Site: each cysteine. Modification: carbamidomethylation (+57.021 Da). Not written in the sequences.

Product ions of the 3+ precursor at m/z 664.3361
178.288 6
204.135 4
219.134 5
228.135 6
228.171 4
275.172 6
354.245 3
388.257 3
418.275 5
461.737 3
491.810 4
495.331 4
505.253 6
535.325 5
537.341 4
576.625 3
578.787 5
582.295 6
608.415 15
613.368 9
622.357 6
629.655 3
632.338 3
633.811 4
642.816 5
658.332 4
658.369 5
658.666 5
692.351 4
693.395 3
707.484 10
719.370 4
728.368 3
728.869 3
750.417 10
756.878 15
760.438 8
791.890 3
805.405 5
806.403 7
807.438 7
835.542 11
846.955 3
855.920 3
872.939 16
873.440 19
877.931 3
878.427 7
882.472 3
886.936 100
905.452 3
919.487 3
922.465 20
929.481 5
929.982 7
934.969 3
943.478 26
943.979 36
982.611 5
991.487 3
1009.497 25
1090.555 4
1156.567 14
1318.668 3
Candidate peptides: {"RIETLFTNDLDHGPYIS": 0.99}
Mods: none
Precursor error: +3.4 ppm
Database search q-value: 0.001
Organism: Escherichia coli
Specificity: one end was not made by the enzyme
Residues the ladder does not order: R1-L5, T7-D9, L10-D11
Matched peaks: y2 = 219.13, b5 = 613.37, b6 = 760.44, b9 = 1090.56, b11 = 1318.67, b12 2+ = 728.37, b13 2+ = 756.88, b14 2+ = 805.41, b15 2+ = 886.94, b16 2+ = 943.48, b15-H2O 2+ = 877.93, b15-NH3 2+ = 878.43, b16-NH3 2+ = 934.97, prec-H2O 3+ = 658.33, prec-NH3 3+ = 658.67, b12 2+ isotope = 728.87, b16 2+ isotope = 943.98

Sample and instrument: The sample originates from Escherichia coli. Sample details: fraction: peptide SEC fraction 9. enzyme=trypsin. MS instrument: Orbitrap Fusion Lumos | fragmentation: HCD.